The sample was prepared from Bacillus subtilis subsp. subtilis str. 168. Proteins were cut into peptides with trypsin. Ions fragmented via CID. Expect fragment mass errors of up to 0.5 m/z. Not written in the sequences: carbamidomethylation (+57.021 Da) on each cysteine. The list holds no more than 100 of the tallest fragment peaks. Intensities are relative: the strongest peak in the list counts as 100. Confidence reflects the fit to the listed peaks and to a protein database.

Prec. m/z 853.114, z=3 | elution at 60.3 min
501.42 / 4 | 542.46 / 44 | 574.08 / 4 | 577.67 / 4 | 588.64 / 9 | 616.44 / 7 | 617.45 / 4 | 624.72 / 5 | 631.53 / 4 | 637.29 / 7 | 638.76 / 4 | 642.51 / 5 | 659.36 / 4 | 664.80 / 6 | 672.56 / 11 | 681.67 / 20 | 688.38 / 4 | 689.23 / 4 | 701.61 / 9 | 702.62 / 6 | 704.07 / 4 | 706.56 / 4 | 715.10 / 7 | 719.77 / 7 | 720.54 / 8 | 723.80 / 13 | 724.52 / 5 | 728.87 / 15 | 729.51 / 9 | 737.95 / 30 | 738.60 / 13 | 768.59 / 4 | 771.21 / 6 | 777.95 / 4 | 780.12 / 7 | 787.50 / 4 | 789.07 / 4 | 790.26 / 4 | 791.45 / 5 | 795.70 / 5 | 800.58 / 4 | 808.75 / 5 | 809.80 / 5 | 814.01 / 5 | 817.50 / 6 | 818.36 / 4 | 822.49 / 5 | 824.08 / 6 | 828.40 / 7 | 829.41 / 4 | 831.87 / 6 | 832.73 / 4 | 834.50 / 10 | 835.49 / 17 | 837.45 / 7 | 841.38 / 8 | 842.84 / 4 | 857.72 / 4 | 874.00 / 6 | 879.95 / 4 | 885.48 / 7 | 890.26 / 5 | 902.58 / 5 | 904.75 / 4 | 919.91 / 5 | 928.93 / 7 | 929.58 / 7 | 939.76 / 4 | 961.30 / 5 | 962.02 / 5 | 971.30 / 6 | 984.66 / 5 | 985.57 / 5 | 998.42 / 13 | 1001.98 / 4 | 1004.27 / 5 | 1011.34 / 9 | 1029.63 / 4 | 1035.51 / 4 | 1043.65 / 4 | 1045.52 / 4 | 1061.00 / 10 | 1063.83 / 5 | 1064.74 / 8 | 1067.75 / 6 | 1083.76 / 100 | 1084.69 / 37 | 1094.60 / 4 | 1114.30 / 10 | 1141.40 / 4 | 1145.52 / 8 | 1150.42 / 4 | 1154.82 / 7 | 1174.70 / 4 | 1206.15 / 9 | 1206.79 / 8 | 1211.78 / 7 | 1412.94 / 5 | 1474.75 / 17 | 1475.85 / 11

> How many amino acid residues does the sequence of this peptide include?
Residue count: 26.

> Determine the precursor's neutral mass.
It is 2556.320 Da, since (m/z − 1.00728) × 3 gives that value.

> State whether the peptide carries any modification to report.
No, nothing to report.

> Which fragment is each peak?
y11(2+) 542.46, y6 588.64, y7 701.61, b15-H2O(2+) 728.87, b15(2+) 737.95, y8 800.58, y9 857.72, b8 885.48, b9 998.42, b22(2+) 1064.74, y11 1083.76, y11 isotope 1084.69, b23(2+) 1114.30, b10 1145.52, y12 1154.82, y13 1211.78, y16 1412.94, b15 1474.75, b15 isotope 1475.85

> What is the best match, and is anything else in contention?
1. FDHTGVDILFGSGGAPEGVLSAVALK: 0.99

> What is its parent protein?
Fructose-1,6-bisphosphatase class 2 (glpX, Q03224), residues 197 to 222.